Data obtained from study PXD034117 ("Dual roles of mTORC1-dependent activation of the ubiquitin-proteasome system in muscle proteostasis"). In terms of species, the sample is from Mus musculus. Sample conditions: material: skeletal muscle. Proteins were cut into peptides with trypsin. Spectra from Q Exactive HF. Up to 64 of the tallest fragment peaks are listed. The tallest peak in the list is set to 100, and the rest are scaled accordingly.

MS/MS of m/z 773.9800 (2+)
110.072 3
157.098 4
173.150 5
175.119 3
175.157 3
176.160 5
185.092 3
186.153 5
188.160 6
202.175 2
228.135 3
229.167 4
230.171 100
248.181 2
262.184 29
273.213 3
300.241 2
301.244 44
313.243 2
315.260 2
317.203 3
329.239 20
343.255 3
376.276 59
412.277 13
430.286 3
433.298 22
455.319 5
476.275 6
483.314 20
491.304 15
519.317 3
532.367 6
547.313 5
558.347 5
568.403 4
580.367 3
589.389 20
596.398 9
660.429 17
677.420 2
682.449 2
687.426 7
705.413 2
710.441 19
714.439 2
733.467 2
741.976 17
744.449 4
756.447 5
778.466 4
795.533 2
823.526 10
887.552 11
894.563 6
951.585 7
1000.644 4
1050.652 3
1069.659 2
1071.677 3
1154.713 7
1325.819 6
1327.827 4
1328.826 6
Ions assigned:
  376.276 y1+ +K(tmt)
  433.298 y2+ +G
  532.367 y3+ +V
  589.389 y4+ +G
  660.429 y5+ +A
  887.552 y7+ +NL
  1000.644 y8+ +I
  1071.677 y9+ +A
  329.239 b1+ +(tmt)-V
  476.275 b2+ +M(ox)
  547.313 b3+ +A
  1154.713 y10-CH4SO+
  412.277 b2-CH4SO+
  483.314 b3-CH4SO+
  596.398 b4-CH4SO+
  710.441 b5-CH4SO+
  823.526 b6-CH4SO+
  894.563 b7-CH4SO+
  951.585 b8-CH4SO+
  1050.652 b9-CH4SO+
  301.244 a1+
  519.317 a3+
  741.976 prec-CH4SO++
  228.135 int AGV
  230.171 whole tag
Candidate peptides:
- (tmt)-VM(ox)AINLAGVGK(tmt) 0.99
PTMs: a TMT 6/10/11-plex tag on the N-terminus, oxidation on M2 and a TMT 6/10/11-plex tag on K11 | Formula: C63[13C]8H125N15[15N]2O18S | Precursor mass error: +8.8 ppm | Explained intensity: 72% | Backbone bonds with an ion: 9 of 10 | From protein: Titin (Ttn, A2ASS6) | Residues: 22039-22049 | Protein's organism: Mus musculus